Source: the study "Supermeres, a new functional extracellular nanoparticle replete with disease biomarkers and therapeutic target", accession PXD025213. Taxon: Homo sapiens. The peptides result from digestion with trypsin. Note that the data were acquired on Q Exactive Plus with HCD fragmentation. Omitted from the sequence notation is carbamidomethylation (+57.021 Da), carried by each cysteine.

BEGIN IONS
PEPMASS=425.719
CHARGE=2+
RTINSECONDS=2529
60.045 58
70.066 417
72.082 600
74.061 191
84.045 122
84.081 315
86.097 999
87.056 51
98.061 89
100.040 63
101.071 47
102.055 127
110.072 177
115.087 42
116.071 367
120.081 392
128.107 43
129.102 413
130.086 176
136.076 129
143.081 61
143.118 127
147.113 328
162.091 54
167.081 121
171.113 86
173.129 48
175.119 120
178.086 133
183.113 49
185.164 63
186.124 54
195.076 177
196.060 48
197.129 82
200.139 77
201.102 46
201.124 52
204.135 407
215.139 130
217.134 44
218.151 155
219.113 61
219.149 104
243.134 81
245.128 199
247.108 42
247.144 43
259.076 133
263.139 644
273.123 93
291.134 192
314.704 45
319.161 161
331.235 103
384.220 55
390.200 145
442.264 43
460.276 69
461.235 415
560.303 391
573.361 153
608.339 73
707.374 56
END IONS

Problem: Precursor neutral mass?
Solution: Applying (m/z − 1.00728) × 2 yields 849.423 Da.

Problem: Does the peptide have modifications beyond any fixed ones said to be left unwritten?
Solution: Yes. To be listed: acetylation on the N-terminus.

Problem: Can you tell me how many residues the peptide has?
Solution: The peptide is 8 residues long.

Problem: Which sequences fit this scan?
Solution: [Acetyl]-TFVAADGK (confidence 85%)

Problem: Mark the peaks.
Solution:
  72.08 imm(V)
  74.06 imm(T)
  84.08 imm(K-17)
  115.09 internal AA-28
  116.07 a1
  120.08 imm(F)
  129.10 y1-18
  130.09 y1-17
  143.08 internal AA
  143.12 internal VA-28
  147.11 y1
  171.11 internal VA
  186.12 y2-18
  204.14 y2
  219.15 internal FV-28
  247.14 internal FV
  263.14 a2
  273.12 b2-18
  291.13 b2
  319.16 y3
  390.20 b3
  461.24 b4
  560.30 y6
  707.37 y7

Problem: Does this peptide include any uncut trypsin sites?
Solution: Count: 0.

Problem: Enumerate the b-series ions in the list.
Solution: b2, b3 and b4.